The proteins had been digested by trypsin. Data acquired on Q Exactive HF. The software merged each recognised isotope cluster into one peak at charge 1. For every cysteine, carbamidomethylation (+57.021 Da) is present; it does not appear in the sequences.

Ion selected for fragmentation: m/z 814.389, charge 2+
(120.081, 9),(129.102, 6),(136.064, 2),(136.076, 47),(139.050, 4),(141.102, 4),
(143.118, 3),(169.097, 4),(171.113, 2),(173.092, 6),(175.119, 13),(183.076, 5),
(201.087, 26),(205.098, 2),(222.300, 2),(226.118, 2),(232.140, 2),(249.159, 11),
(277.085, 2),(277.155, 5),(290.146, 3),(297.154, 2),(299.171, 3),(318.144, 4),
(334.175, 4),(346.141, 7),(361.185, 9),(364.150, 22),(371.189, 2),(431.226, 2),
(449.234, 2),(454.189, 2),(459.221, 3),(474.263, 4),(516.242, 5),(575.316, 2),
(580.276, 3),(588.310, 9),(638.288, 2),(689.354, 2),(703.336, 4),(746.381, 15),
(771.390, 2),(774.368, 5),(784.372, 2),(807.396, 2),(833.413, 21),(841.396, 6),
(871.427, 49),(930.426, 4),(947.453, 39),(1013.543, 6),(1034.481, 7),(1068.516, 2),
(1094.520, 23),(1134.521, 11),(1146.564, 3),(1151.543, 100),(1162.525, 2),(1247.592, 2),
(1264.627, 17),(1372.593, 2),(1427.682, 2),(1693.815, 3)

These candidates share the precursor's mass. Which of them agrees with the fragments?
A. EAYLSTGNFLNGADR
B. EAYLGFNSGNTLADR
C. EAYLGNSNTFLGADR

Answer: B (EAYLGFNSGNTLADR).

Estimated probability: 0.99
Matched peaks:
120.081 → imm. F
136.076 → imm. Y
143.118 → int. LG-CO
171.113 → int. LG
173.092 → a2
175.119 → y1
183.076 → b2-H2O
201.087 → b2
205.098 → int. GF
249.159 → int. YL-CO
277.155 → int. YL
290.146 → y2
334.175 → int. YLG
346.141 → b3-H2O
361.185 → y3
364.150 → b3
459.221 → b4-H2O
474.263 → y4
516.242 → b5-H2O
575.316 → y5
689.354 → y6
746.381 → y7
833.413 → y8
930.426 → y9-NH3
947.453 → y9
1094.520 → y10
1134.521 → y11-NH3
1151.543 → y11
1247.592 → y12-NH3
1264.627 → y12
1427.682 → y13